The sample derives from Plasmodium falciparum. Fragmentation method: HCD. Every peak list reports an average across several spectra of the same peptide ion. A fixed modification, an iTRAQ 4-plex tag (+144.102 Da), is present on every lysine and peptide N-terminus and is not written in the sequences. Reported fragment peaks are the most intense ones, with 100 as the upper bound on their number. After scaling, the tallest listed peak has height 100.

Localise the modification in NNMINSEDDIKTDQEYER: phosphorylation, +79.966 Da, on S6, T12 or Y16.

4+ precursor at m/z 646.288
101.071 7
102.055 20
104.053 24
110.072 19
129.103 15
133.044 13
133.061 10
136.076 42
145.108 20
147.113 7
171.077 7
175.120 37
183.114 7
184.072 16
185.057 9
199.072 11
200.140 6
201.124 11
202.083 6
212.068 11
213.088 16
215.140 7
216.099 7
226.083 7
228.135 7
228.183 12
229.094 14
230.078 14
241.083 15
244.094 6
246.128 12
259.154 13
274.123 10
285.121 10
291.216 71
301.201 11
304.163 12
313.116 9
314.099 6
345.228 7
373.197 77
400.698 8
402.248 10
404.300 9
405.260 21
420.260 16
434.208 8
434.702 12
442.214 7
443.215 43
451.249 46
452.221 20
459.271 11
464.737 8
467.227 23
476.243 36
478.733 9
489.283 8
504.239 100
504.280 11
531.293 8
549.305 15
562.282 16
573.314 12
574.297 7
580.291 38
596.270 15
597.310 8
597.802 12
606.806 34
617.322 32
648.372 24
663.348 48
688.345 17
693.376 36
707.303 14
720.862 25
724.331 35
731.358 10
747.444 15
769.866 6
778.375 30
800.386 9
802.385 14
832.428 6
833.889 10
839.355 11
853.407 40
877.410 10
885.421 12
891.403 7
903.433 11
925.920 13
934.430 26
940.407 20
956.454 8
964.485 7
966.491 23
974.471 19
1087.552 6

The position is S6, as in NNMINS(+79.97)EDDIKTDQEYER. y8++ at 606.806, y9++ at 663.348 and y11++ at 778.375 can be matched with the modification on S6, but not with it on T12. S6, not Y16, is consistent with y8++ at 606.806, y9++ at 663.348 and y5 at 724.331.

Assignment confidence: very high, 99%
Fragment ions: 101.071 = imm(Q), 102.055 = imm(E), 104.053 = imm(M), 136.076 = imm(Y), 145.108 = tag ion, 175.120 = y1, 200.140 = internal-IN-CO, 216.099 = internal-DQ-CO, 228.135 = internal-IN, 244.094 = internal-DQ, 259.154 = b1, 304.163 = y2, 373.197 = b2, 467.227 = y3, 476.243 = a3, 489.283 = internal-KTD, 504.239 = b3, 596.270 = y4, 597.802 = y8-H2O++, 606.806 = y8++, 617.322 = b4, 663.348 = y9++, 707.303 = y5-NH3, 720.862 = y10++, 724.331 = y5, 769.866 = y11-NH3++, 778.375 = y11++, 800.386 = b6-H3PO4, 833.889 = y12-H2O++, 839.355 = y6, 877.410 = y13-H3PO4++, 934.430 = y14-H3PO4++, 940.407 = y7